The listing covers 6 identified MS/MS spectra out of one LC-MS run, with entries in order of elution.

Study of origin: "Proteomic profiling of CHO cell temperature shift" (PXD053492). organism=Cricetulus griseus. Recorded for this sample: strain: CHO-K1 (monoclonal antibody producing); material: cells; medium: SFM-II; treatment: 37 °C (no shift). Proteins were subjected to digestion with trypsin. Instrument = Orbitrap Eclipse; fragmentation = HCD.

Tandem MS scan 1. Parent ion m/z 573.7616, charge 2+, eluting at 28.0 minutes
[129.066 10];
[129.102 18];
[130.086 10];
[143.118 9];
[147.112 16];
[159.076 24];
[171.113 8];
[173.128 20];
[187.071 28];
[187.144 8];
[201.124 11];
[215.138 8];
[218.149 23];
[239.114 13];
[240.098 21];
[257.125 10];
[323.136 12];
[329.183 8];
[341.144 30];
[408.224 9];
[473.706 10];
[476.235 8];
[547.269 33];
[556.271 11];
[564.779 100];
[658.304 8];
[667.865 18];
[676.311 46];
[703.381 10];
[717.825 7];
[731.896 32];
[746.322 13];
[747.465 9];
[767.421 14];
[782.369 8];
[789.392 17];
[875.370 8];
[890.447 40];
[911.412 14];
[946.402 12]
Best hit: SLAEMESSHR, 90%
Theoretical neutral mass: 1145.5135 Da
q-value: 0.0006
Matched peaks: y6 = 746.322, y7 +E = 875.370, y8 +A = 946.402, y8^2+ = 473.706, b2 +SL = 201.124, a2 = 173.128
Probably mixed in: QQTLEAEEAK/2 at m/z 573.79, with y1 = 147.112, y2 = 218.149, b2 = 257.125, y4 = 476.235, y5 = 547.269, y6 = 676.311, y8 = 890.447

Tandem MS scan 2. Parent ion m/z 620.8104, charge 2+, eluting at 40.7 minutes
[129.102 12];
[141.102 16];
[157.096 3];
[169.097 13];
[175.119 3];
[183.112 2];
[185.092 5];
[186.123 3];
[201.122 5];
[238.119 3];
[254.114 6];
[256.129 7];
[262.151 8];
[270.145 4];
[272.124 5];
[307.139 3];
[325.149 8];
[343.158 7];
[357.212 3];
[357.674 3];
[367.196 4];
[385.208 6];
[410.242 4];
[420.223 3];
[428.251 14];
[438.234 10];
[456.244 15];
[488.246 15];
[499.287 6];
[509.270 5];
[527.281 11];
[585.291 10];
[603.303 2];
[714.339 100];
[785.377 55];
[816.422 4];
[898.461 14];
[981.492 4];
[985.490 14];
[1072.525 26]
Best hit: APSSLAPEPESR, 99%
Theoretical neutral mass: 1239.6095 Da
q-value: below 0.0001
Matched peaks: y1 +R = 175.119, y2 +S = 262.151, y4 +PE = 488.246, y6 +PE = 714.339, y6^2+ = 357.674, y7 +A = 785.377, y8 +L = 898.461, y9 +S = 985.490, y10 +S = 1072.525, y11^2+ +P = 585.291, b2 +AP = 169.097, b3 +S = 256.129, b4 +S = 343.158, b5 +L = 456.244, b6 +A = 527.281, b3-H2O = 238.119, b4-H2O = 325.149, b5-H2O = 438.234, b6-H2O = 509.270, a2 = 141.102, a5 = 428.251, a6 = 499.287, PS-CO internal = 157.096, SL-H2O internal = 183.112, PS internal = 185.092, SL internal = 201.122, PSS-H2O internal = 254.114, PSS internal = 272.124, PSSL internal = 385.208

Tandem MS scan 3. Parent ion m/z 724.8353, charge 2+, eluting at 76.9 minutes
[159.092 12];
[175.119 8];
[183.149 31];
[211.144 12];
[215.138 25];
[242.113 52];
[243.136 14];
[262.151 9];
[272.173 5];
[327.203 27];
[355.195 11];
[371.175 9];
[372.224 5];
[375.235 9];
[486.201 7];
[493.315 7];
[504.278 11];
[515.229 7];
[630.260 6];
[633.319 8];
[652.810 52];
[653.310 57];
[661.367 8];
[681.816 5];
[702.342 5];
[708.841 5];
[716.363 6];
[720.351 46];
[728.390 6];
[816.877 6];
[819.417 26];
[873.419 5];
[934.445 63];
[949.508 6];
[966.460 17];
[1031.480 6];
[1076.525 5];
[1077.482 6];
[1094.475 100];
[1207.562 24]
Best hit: SGPLC[Carbamidomethyl]DVSEELSR, 99%
Theoretical neutral mass: 1447.6613 Da
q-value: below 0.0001
Matched peaks: y1 +R = 175.119, y2 +S = 262.151, y3 +L = 375.235, y4 +E = 504.278, y5 +E = 633.319, y6 +S = 720.351, y7 +V = 819.417, y8 +D = 934.445, y9 +C[Carbamidomethyl] = 1094.475, y10 +L = 1207.562, y11^2+ +P = 652.810, b3 +SGP = 242.113, b4 +L = 355.195, b5 +C[Carbamidomethyl] = 515.229, b6 +D = 630.260, y6-H2O = 702.342, a4 = 327.203, PL-CO internal = 183.149, PL internal = 211.144, PLC[Carbamidomethyl] internal = 371.175, PLC[Carbamidomethyl]D internal = 486.201, y11^2+ isotope = 653.310

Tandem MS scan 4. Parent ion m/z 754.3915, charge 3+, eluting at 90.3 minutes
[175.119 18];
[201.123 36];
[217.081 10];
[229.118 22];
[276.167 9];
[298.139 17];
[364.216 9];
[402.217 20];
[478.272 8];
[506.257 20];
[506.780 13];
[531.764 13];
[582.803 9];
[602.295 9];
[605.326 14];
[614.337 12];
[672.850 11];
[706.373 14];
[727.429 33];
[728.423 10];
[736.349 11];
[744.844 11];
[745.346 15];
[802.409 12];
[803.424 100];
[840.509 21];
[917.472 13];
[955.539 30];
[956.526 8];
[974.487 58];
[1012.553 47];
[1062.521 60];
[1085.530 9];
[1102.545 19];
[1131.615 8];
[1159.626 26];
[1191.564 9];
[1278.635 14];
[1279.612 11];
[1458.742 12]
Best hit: RPVGGFLLDGFQGNPTVTETR, 99%
Theoretical neutral mass: 2260.1600 Da
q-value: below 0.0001
Matched peaks: y1 +R = 175.119, y2 +T = 276.167, y4 +TE = 506.257, y5 +V = 605.326, y6 +T = 706.373, y7 +P = 803.424, y7^2+ = 402.217, y8 +N = 917.472, y9 +G = 974.487, y10 +Q = 1102.545, b6 = 614.337, b7 +L = 727.429, b7^2+ = 364.216, b8 +L = 840.509, b9 +D = 955.539, b9^2+ = 478.272, b10 +G = 1012.553, b10^2+ = 506.780, b11 +F = 1159.626, b13^2+ +QG = 672.850, b14 +N = 1458.742, y10-NH3 = 1085.530, TV internal = 201.123, LD internal = 229.118

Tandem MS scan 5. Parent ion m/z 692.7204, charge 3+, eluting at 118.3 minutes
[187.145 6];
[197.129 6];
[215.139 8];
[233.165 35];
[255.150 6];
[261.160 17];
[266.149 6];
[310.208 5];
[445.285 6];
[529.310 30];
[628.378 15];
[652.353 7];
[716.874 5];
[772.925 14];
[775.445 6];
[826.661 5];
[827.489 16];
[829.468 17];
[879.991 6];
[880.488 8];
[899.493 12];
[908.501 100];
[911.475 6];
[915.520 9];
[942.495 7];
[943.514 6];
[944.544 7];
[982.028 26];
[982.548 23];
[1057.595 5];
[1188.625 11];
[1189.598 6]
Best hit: LFGTLLEREELFVGSLPR, 99%
Theoretical neutral mass: 2075.1415 Da
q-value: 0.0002
Matched peaks: y5 = 529.310, y6 +V = 628.378, y7 +F = 775.445, y13^2+ = 772.925, y14^2+ +L = 829.468, y15^2+ +T = 879.991, y16^2+ +G = 908.501, y17^2+ +F = 982.028, b2 +LF = 261.160, b10 = 1188.625, y16-H2O^2+ = 899.493, a2 = 233.165, TL-CO internal = 187.145, TL-H2O internal = 197.129, TL internal = 215.139, y15^2+ isotope = 880.488

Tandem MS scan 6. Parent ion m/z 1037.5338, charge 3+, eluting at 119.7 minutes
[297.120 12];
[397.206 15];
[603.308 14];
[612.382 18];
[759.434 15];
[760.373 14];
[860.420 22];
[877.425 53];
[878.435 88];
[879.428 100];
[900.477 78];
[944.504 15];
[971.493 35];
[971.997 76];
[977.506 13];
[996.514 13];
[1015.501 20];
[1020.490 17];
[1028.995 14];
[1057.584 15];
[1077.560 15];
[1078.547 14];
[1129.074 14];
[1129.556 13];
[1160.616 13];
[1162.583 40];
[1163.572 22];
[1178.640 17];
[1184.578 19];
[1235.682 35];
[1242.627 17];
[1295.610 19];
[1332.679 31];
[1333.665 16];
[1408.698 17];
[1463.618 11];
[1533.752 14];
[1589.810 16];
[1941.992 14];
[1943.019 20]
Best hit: ELAQHLVTDSGSGLIEQGLFDPSLEDIAR, 90%
Theoretical neutral mass: 3109.5568 Da
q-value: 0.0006
Matched peaks: y5 = 603.308, y8 +PSL = 900.477, y9 +D = 1015.501, y10 +F = 1162.583, y12 +GL = 1332.679, y14 +EQ = 1589.810, b13 = 1295.610, b14 +L = 1408.698, y18-H2O = 1941.992, y18-H2O^2+ = 971.493, y18-NH3^2+ = 971.997